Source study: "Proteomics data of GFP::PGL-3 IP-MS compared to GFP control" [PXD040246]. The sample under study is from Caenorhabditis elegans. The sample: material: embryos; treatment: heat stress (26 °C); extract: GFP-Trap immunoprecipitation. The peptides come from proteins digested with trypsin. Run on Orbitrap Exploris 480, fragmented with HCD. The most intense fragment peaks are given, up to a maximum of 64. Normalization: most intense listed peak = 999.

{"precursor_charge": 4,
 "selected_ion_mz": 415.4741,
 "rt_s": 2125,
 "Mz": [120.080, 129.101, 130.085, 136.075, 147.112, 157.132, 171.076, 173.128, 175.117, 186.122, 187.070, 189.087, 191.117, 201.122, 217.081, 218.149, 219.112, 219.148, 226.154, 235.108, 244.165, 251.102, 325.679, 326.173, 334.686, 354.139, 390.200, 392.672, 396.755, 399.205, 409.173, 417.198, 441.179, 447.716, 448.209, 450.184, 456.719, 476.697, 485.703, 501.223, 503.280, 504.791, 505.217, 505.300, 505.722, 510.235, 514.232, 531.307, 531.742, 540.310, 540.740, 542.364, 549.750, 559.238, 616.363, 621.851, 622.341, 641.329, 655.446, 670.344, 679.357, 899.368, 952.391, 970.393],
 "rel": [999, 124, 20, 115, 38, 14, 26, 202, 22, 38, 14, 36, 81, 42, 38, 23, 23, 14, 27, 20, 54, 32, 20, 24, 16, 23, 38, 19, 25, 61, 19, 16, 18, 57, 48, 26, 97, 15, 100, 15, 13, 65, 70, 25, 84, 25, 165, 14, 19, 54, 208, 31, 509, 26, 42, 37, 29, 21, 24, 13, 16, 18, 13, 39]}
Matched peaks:
m/z 147.112: y1
m/z 244.165: y2
m/z 542.364: y5
m/z 655.446: y6
m/z 396.755: y7++
m/z 504.791: y9++
m/z 540.310: y10++
m/z 621.851: y11++
m/z 679.357: y12++
m/z 201.122: b2
m/z 417.198: b4
m/z 129.101: y1-H2O
m/z 130.085: y1-NH3
m/z 226.154: y2-H2O
m/z 531.307: y10-H2O++
m/z 670.344: y12-H2O++
m/z 173.128: a2
m/z 136.075: imm Y
Possible peptides:
1. SITDYASEHLGLKPK (prob. 99%)
Modified residues: none; Molecular formula: C74H119N19O24; Intensity explained: 22%; Cleavages seen: 10 of 14; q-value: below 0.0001; Source protein: E2F-associated phosphoprotein (CELE_F48E8.2, Q09395); Species: Caenorhabditis elegans; Precursor neutral mass: 1657.867 Da; Order not fixed by the main ion series: S1-I2, S7-E8, G11-K13